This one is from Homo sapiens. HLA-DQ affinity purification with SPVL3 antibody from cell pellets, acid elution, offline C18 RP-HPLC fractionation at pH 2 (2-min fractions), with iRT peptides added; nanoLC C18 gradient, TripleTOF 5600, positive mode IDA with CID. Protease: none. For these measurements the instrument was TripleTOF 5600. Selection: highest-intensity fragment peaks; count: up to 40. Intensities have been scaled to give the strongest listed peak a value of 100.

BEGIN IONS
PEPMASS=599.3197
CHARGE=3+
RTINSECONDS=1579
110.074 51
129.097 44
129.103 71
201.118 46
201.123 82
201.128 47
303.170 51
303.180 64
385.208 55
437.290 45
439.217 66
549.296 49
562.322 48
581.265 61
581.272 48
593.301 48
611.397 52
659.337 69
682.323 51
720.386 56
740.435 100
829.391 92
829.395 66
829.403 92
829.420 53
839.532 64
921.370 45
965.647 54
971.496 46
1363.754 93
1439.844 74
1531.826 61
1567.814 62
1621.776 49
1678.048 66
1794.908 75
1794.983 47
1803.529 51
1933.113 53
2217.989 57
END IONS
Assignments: 740.435: b8, 829.391: y6, 201.123: a2, 303.180: y2, 1567.814: y14, 581.265: y4, 720.386: y12^2, 682.323: y5, 549.296: b11-17^2, 593.301: precursor-18^3
Best match: DIGAKIAAVQFTYDQR 90%
Chemical formula: C80H126N22O25
Theoretical neutral mass: 1794.9264 Da
Explained intensity: 28%
Protein match: Cochlin (COCH, O43405)
Location: 401-416
Taxon: Homo sapiens
Observed mass: 1794.937 Da
Stretches of unproven order: D1-I2, G3-A4, K5-A8, V9-Q10, Y13-D14, Q15-R16